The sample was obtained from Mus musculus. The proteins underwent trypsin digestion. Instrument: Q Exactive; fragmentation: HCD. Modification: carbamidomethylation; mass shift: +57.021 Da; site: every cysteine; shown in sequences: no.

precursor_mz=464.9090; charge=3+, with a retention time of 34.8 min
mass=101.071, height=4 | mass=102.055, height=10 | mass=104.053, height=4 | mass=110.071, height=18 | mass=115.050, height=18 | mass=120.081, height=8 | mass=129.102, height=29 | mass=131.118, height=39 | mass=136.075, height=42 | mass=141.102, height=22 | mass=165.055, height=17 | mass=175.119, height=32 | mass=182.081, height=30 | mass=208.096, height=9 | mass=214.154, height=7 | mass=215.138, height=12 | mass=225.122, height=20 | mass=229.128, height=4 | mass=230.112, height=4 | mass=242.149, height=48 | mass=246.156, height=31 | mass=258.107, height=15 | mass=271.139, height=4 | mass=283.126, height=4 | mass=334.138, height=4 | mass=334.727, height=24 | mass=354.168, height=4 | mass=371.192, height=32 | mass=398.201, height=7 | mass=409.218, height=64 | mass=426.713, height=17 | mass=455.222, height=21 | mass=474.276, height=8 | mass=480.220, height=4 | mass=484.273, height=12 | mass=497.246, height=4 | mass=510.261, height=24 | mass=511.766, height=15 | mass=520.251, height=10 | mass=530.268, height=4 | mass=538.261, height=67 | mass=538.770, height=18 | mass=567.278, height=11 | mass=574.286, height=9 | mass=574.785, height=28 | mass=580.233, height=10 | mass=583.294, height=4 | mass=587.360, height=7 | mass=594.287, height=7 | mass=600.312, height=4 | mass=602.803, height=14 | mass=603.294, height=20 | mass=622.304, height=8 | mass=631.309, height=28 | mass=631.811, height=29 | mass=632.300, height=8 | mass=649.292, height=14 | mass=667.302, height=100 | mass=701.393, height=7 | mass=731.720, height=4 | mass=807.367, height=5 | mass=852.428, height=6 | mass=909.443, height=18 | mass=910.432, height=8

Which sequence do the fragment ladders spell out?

For precursor m/z 464.9090 and charge 3+: neutral mass 1391.705 Da.

From a start of water plus a proton (19.018), the y ions read from the C-terminal end:
y1 175.119: +156.101 = R
y2 246.156: +71.037 = A
y3 409.218: +163.062 = Y
y4 538.261: +129.043 = E
y5 667.302: +129.041 = E
y(n) 909.443: +242.141 = tentatively E + L/I, or K + N, order unknown
Remainder from the last y ion to MH+: 483.27 = residues left unassigned

b ions: N-terminus first, starting mass one proton (1.007):
b2 242.149: +241.142 = tentatively L/I + Q, order unknown
b3 371.192: +129.043 = E
b4 484.273: +113.081 = L/I

The steps fix [gap 241.142]EL[gap 242.141]EEYAR, where a mass stands for residues that they leave open. L = Leu or Ile.

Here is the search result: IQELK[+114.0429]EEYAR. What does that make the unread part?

- IQ: calculated 241.143, observed 241.142
- K[+114.0429]: calculated 242.138, observed 242.141
Calculated mass 1391.704 Da; observed 1391.705 Da.

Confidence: 0.99
Interpreted peaks:
101.071 → imm(Q)
102.055 → imm(E)
136.075 → imm(Y)
175.119 → y1
214.154 → a2
225.122 → b2-17
229.128 → y2-17
230.112 → internal QE-28
242.149 → b2
246.156 → y2
258.107 → internal QE
354.168 → b3-17
371.192 → b3
409.218 → y3
455.222 → y6^2+
484.273 → b4
511.766 → y7^2+
520.251 → y4-18
538.261 → y4
567.278 → y8-18^2+
574.286 → b8^2+
631.309 → y9-18^2+
631.811 → y9-18^2+ iso1
649.292 → y5-18
667.302 → y5
909.443 → y6